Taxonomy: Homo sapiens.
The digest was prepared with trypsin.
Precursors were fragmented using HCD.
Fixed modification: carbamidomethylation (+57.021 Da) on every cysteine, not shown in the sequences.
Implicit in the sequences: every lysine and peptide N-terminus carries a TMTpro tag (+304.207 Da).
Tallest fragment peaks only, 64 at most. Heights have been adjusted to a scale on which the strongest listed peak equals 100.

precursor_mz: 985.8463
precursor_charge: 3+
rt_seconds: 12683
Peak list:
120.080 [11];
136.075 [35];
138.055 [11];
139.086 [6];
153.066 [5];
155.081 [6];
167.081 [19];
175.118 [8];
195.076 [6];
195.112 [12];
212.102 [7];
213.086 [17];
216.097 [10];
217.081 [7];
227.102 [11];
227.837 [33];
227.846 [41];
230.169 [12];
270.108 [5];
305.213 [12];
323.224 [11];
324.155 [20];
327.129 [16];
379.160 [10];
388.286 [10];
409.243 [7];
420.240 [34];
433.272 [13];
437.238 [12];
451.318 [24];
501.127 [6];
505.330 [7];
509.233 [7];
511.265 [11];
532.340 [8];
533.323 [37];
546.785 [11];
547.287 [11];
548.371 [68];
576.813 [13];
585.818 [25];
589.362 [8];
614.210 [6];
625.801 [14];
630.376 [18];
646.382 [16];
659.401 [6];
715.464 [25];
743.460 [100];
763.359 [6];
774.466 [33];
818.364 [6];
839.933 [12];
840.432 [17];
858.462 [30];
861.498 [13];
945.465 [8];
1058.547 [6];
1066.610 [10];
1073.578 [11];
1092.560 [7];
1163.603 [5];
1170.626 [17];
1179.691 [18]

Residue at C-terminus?
That is lysine (K).

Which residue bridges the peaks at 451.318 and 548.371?
It works out to 97.053, which fits proline (P) (residue mass 97.053).

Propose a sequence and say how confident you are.
* DLPLPPELPGGDLS(ph)PPDSPEPK 99%

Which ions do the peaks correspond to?
155.081: int. PG
195.112: int. PP
212.102: int. PGG
213.086: int. PD
227.102: int. PE
305.213: intact tag
324.155: int. PPE
327.129: int. PGGD
420.240: b1
437.238: int. LPPE
451.318: y1
505.330: a2
533.323: b2
548.371: y2
576.813: y8-18(2+)
585.818: y8(2+)
630.376: b3
659.401: y3-18
715.464: a4
743.460: b4
774.466: y4
839.933: y14-98(2+)
840.432: y14-98(2+) isotope
861.498: y5
945.465: y15(2+)
1066.610: b7
1073.578: y7
1170.626: y8
1179.691: b8

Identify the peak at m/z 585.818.
At m/z 585.818: y8(2+), corresponding to the last 8 residues (PPDSPEPK), charge 2+.

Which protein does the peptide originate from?
Cyclin-dependent kinase 12 (CDK12, Q9NYV4), residues 668 to 689.

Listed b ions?
b1, b2, b3, b4, b7 and b8.

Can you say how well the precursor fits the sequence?
Calculation gives m/z 985.8464, hence an error of -0.2 ppm.